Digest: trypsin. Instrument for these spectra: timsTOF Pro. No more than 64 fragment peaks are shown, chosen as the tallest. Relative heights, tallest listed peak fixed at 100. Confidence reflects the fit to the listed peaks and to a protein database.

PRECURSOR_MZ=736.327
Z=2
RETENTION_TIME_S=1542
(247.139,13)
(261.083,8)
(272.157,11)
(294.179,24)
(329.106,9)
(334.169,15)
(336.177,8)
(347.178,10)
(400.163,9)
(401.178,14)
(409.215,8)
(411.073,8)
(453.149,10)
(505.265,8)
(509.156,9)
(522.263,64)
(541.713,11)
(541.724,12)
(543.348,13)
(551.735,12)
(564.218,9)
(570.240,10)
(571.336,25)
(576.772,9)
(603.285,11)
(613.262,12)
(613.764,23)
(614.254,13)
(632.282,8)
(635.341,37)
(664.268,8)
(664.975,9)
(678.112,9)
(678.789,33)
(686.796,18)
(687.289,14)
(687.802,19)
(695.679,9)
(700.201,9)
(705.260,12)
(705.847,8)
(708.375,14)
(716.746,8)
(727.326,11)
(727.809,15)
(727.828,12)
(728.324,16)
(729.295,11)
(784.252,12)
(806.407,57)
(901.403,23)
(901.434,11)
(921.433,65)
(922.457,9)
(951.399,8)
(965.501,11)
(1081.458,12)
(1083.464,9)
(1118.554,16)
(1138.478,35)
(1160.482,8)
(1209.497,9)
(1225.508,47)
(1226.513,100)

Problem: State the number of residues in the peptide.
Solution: 13 residues.

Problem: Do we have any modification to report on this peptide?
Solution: Yes. To report: carbamidomethylation on C5.

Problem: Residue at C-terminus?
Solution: K, that is, lysine.

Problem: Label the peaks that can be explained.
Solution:
- y2, 294.179
- y4, 522.263
- y5, 635.341
- y7, 806.407
- y8, 921.433
- y9, 1081.458
- y10, 1138.478
- y11, 1225.508
- y11^2, 613.262
- y12^2, 686.796
- b2, 247.139
- b3, 334.169
- b7-H2O, 705.260
- b11-H2O, 1160.482
- precursor-H2O^2, 727.326
- precursor-NH3^2, 727.828
- precursor-NH3^2 13C, 728.324

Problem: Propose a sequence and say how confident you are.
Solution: VFSGC[Carbamidomethyl]DGNLNNFK (confidence 0.99)

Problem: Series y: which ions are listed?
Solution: y2, y4, y5, y7, y8, y9, y10, y11 and y12.

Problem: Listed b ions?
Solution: b2 and b3.

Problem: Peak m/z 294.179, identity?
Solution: The peak at m/z 294.179 is assigned to y2, which represents the last 2 residues (FK), charge 1+.

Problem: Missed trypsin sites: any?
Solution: It has none.